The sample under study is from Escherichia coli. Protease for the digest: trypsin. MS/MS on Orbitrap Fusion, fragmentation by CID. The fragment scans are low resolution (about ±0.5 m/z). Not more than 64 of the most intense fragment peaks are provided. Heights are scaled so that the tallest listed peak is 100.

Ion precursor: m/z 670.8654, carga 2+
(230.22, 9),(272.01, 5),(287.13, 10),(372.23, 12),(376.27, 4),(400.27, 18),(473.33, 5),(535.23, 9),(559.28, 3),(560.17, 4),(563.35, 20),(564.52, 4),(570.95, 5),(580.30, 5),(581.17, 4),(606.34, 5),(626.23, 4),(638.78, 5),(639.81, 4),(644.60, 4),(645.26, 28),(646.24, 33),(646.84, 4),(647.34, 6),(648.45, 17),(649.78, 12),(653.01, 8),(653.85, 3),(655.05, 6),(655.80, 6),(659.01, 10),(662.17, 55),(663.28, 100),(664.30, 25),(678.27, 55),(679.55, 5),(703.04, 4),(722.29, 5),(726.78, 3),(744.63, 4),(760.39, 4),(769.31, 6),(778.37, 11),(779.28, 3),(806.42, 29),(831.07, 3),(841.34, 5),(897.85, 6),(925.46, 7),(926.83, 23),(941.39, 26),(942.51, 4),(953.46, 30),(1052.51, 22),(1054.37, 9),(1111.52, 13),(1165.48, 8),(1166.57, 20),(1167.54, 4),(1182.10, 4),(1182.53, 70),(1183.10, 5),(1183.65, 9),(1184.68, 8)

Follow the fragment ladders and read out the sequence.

A neutral mass of 1339.716 Da follows from the precursor at m/z 670.8654 with charge 2+.

y ladder, starting at 19.018 for water plus a proton, read from the C-terminus:
y(n) 535.23: +516.21 = a gap, not read here
y(n) 663.28: +128.05 = Q
y(n) 778.37: +115.09 = D
y(n) 941.39: +163.02 = Y
y(n) 1054.37: +112.98 = L/I
Beyond the last y ion, up to the whole peptide (MH+): 286.35 = G with the terminal +229.16

Reading the b ions from the N-terminus, with a proton (1.007) as the start:
b1 287.13: +286.12 = G with the terminal +229.16
b2 400.27: +113.14 = L/I
b3 563.35: +163.08 = Y
b4 678.27: +114.92 = D
b5 806.42: +128.15 = Q
b6 953.46: +147.04 = F
b7 1052.51: +99.05 = V
b8 1166.57: +114.06 = N
The gap from the last b ion to the whole peptide (MH+, less water) is 156.14, which corresponds to R

Result: (tmt)-GIYDQFVNR, 1339.709 Da (calculated). Telling L from I takes more than these masses.

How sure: 0.99
Peak identities:
y5 663.28
b4 678.27
prec-H2O²⁺ 662.17
y5-NH3 646.24
b6 953.46
b5 806.42
y5-H2O 645.26
y7 941.39
y5+i 664.30
b7 1052.51
b3 563.35
b8 1166.57
b2 400.27
a2 372.23
y6 778.37
b1 287.13
y4 535.23
y8 1054.37
a6 925.46
y2-NH3 272.01
b8+i 1167.54
y6-H2O 760.39
y7+i 942.51
b3+i 564.52
y6+i 779.28